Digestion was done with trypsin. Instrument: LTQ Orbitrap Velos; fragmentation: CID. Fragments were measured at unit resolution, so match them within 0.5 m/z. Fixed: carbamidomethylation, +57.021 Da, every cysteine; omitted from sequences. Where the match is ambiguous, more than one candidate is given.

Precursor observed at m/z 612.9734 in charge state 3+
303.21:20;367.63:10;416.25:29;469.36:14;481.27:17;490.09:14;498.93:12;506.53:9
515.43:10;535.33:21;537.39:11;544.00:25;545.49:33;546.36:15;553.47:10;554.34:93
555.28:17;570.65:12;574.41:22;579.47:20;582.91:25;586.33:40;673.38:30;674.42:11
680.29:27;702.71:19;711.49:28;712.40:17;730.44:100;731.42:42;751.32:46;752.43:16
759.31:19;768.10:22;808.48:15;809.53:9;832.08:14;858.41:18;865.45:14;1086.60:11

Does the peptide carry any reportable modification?
No modification to report.

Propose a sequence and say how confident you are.
SHQQQAAGGNQGSGLIQR [firm, 99%]

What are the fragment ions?
730.44: y7
554.34: b11^2+
751.32: b7
731.42: y7 13C
586.33: y5
545.49: b11-H2O^2+
673.38: y6
416.25: y3
711.49: b15^2+
680.29: b6
544.00: y11^2+
582.91: b12^2+
768.10: b16^2+
303.21: y2
579.47: y12^2+
858.41: y8
481.27: b4 or b10-H2O^2+
752.43: b7 13C
808.48: b8
490.09: b10^2+
865.45: b9
832.08: b17^2+
674.42: y6 13C
1086.60: y11
515.43: y10^2+
809.53: b8 13C

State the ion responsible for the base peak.
The peak at m/z 730.44 is the ion y7, which here means the last 7 residues (GSGLIQR), charge 1+.

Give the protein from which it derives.
Uncharacterized protein (mhp493, Q600G2, Mesomycoplasma hyopneumoniae), residues 1379 to 1396.

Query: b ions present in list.
b6, b7, b8, b9, b10, b11, b12, b15, b16 and b17.

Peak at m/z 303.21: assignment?
m/z 303.21 = y2; the last 2 residues (QR), charge 1+.